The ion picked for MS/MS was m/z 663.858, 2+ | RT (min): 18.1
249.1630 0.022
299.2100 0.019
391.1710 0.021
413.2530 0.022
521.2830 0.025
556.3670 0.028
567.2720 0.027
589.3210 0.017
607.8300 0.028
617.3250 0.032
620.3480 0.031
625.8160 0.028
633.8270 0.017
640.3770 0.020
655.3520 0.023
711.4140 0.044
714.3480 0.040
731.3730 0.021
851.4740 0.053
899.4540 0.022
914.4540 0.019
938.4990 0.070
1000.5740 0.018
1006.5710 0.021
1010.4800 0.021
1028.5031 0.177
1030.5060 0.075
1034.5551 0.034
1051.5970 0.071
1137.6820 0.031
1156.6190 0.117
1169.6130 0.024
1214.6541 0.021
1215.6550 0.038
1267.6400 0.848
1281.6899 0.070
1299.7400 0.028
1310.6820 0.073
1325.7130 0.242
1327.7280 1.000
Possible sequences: {"(cam)-LKNSLFEYQK": "35%", "something unlisted": "65%"}
Measured neutral mass: 1325.701 Da
Peak assignments:
1028.50: y8
1156.62: y9
714.35: y5
567.27: y4
655.35: parent-NH3 2+
413.25: b3
1010.48: y8-H2O
299.21: b2
914.45: y7

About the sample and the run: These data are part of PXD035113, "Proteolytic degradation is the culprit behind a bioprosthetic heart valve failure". The origin of the sample is Homo sapiens. Enzyme used for proteolysis: trypsin. Data were collected on maXis.